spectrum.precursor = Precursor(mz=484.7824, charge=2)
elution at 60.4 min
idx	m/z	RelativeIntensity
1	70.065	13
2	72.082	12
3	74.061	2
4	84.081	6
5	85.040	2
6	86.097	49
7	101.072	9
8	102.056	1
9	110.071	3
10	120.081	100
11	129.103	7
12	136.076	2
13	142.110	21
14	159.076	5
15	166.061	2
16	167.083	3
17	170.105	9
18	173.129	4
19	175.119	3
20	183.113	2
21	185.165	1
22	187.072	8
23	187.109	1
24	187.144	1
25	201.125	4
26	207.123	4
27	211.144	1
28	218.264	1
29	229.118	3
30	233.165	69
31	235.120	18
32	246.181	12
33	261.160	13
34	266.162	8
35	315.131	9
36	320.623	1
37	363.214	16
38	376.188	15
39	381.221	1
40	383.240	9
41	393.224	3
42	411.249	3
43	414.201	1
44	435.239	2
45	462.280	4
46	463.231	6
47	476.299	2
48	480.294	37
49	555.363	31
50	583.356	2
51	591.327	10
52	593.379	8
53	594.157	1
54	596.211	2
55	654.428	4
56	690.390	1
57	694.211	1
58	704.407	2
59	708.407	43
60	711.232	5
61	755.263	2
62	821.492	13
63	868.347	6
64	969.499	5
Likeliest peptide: FLDLPHKV [0.99]
Molecular formula: C47H73N11O11
Calculated monoisotopic mass: 967.5491 Da
Mass error: +1.2 ppm
Explained intensity: 72%
Cleavages seen: 6 of 7
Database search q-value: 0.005
Protein match: Formin-1 (FMN1, Q68DA7)
Location: 471-478
Taxon: Homo sapiens
Measured neutral mass: 967.550 Da
Order not shown by the fragments: K7-V8
Fragment matches:
| m/z | ion |
|---|---|
| 70.07 | immonium P |
| 72.08 | immonium V |
| 84.08 | immonium K-17 |
| 86.10 | immonium L/I |
| 110.07 | immonium H |
| 120.08 | immonium F |
| 201.13 | int LD-28 |
| 207.12 | int PH-28 |
| 211.14 | int LP |
| 229.12 | int LD |
| 233.17 | a2 |
| 235.12 | int PH |
| 246.18 | y2 |
| 261.16 | b2 |
| 266.16 | int HK |
| 363.21 | int PHK |
| 376.19 | b3 |
| 383.24 | y3 |
| 411.25 | y7^2 |
| 463.23 | int DLPH |
| 476.30 | int LPHK |
| 480.29 | y4 |
| 593.38 | y5 |
| 690.39 | y6-18 |
| 708.41 | y6 |
| 821.49 | y7 |

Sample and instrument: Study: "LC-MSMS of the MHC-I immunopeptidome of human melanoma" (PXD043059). The origin of the sample is Homo sapiens. Sample conditions: extract: MHC class I immunoprecipitated peptides. These are peptides measured without any protease digest. Source instrument: orbitrap.